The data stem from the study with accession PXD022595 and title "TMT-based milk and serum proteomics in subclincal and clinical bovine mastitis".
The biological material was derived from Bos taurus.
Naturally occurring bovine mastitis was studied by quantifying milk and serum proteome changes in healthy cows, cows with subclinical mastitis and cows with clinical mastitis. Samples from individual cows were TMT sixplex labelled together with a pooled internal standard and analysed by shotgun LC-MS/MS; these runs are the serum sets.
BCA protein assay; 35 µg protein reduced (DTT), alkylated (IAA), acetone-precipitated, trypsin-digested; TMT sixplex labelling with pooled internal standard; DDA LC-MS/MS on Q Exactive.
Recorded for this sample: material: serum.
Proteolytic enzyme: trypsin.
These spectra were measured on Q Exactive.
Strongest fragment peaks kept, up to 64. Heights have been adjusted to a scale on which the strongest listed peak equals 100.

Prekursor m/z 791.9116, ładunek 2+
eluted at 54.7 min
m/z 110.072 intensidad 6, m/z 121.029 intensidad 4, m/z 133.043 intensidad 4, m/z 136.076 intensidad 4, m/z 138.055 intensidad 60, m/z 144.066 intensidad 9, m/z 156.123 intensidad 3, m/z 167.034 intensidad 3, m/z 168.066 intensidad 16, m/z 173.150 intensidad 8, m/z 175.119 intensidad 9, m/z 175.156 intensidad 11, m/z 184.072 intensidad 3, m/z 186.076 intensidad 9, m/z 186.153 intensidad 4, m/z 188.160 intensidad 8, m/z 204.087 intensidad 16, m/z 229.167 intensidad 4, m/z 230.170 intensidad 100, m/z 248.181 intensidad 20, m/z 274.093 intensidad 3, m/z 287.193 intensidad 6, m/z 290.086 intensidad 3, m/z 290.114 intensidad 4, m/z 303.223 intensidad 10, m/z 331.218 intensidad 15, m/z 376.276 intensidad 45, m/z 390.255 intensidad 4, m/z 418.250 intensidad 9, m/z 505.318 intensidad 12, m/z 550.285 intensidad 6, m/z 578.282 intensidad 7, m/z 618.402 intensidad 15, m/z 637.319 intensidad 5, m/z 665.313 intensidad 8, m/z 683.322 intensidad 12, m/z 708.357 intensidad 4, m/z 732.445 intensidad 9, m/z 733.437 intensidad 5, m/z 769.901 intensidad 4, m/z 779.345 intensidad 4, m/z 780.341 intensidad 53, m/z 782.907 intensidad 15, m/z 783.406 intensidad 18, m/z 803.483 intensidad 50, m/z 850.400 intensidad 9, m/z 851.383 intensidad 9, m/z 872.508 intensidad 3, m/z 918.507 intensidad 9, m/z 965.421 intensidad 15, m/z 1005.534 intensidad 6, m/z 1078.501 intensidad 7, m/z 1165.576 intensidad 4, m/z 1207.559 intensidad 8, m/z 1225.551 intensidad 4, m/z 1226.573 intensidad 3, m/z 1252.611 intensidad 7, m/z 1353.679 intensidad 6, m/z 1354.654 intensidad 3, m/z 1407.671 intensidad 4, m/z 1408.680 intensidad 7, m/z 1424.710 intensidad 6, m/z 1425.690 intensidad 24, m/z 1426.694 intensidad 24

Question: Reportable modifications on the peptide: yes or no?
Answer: Yes. Reportable: a TMT 6/10/11-plex tag on the N-terminus, carbamidomethylation on C3, deamidation on N5 and a TMT 6/10/11-plex tag on K10.

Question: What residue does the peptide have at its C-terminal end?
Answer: Lysine (K).

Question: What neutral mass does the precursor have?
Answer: 1581.809 Da, the result of (m/z minus 1.00728) times 2.

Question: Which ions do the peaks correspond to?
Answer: 376.276 is y1, 505.318 is y2, 618.402 is y3, 732.445 is y4, 803.483 is y5, 918.507 is y6, 1005.534 is y7, 1165.576 is y8, 1252.611 is y9, 331.218 is b1, 418.250 is b2, 578.282 is b3, 665.313 is b4, 780.341 is b5, 851.383 is b6, 965.421 is b7, 1078.501 is b8, 303.223 is a1, 390.255 is a2, 550.285 is a3, 637.319 is a4, 782.907 is prec-18^2, 133.043 is imm. C(cam), 230.170 is whole tag, 783.406 is prec-18^2 isotope

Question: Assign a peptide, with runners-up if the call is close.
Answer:
1. [TMT6plex]-TSC[Carbamidomethyl]SN[Deamidated]ANLEK[TMT6plex] | 99%

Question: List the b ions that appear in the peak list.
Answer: b1, b2, b3, b4, b5, b6, b7 and b8.